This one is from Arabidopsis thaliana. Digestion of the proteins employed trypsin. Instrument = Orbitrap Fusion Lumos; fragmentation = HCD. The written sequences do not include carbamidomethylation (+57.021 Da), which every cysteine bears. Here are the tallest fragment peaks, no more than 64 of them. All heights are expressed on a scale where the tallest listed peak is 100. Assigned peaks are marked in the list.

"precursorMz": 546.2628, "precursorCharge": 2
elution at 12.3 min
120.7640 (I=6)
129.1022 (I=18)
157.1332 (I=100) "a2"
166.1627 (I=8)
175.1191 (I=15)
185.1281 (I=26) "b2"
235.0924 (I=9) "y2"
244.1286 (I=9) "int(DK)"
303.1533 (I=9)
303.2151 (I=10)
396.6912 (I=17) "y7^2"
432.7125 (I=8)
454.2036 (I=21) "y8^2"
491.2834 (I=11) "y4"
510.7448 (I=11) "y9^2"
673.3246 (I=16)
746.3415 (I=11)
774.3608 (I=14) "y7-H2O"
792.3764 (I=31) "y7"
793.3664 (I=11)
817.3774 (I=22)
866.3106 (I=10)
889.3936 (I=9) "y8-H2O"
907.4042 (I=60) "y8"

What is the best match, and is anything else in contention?
AIDGEDKKTD
Confidence in the match: confident

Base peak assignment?
The ion at m/z 157.1332 is a2, corresponding to the first 2 residues (AI), charge 1+, minus CO.

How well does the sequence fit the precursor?
Referenced to the computed m/z of 546.2644, the error is -2.9 ppm.

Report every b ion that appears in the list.
b2.

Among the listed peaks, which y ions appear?
y2, y4, y7, y8 and y9.